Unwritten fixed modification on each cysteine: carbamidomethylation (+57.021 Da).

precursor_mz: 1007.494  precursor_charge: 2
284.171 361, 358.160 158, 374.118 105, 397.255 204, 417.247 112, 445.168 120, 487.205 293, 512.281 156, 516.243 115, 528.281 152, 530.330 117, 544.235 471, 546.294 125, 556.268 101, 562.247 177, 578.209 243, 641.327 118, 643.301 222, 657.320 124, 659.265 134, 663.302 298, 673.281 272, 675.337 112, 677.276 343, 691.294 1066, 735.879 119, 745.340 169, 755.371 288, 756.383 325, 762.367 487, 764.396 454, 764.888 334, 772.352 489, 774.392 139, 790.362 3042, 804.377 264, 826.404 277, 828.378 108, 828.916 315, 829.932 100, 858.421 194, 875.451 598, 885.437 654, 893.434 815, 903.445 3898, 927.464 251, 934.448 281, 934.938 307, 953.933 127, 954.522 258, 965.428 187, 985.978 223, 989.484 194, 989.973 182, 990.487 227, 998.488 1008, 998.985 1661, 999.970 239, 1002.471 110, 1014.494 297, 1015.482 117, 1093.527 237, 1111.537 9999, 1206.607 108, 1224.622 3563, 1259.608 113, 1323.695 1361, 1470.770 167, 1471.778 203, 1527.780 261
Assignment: LDEEGFVLPSTANEDIHK (99%)
Explained intensity: 86% | Bond coverage: 16 of 17 | Precursor neutral mass: 2012.973 Da
Annotated peaks: y10 at 1111.537; b8 at 903.445; y11 at 1224.622; b7 at 790.362; parent-NH3++ at 998.985; y12 at 1323.695; b6 at 691.294; parent-H2O++ at 998.488; y16++ at 893.434; b8-H2O at 885.437; a8 at 875.451; b7-H2O at 772.352; a7 at 762.367; b5 at 544.235; y14++ at 764.396; y2 at 284.171; y15++ at 828.916; a6 at 663.302; y9 at 1014.494; b4 at 487.205; y6 at 755.371; b17++ at 934.448; y7 at 826.404; b6-H2O at 673.281; y14 at 1527.780; y8 at 927.464; y10-H2O at 1093.527; y3 at 397.255; y13 isotope at 1471.778; y13 at 1470.770; b3 at 358.160; y4 at 512.281; y13++ at 735.879; y5 at 641.327; b12 at 1259.608; internal GFVL at 417.247; y11-H2O at 1206.607; internal DEE at 374.118; y10++ at 556.268

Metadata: Experimental condition: run type: standard. Peptides were fragmented with HCD. The peptides are synthetic standards.